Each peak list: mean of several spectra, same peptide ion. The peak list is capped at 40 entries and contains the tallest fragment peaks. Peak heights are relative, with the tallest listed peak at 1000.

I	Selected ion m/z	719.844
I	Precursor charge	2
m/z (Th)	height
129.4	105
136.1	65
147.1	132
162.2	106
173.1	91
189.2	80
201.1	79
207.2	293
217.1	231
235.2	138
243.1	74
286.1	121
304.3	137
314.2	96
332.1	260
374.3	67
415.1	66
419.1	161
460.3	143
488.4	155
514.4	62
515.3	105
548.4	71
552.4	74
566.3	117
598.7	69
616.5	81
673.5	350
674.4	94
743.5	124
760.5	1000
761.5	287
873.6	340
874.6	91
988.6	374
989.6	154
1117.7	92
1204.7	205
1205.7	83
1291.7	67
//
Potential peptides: {"FSSEDISGQNQVK": 0.99}
PTMs: none
Chemical formula: C60H95N17O24
Calculated mass: 1437.6736 Da
Intensity explained: 73%
Backbone bonds with an ion: 11 of 12
Residues the ladder does not order: Q11-V12
Assigned peaks: {"y1": 147.1, "a2": 207.2, "b2-H2O": 217.1, "b2": 235.2, "b3-H2O": 304.3, "y3": 374.3, "y4": 488.4, "b5-H2O": 548.4, "b5": 566.3, "y5": 616.5, "y6": 673.5, "y6+i": 674.4, "y7-NH3": 743.5, "y7": 760.5, "y7+i": 761.5, "y8": 873.6, "y8+i": 874.6, "y9": 988.6, "y9+i": 989.6, "y10": 1117.7, "y11": 1204.7, "y11+i": 1205.7, "y12": 1291.7}

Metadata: Source organism: Zea mays. Fragmentation was carried out by HCD. Fragment masses are of low resolution, good to about 0.5 m/z.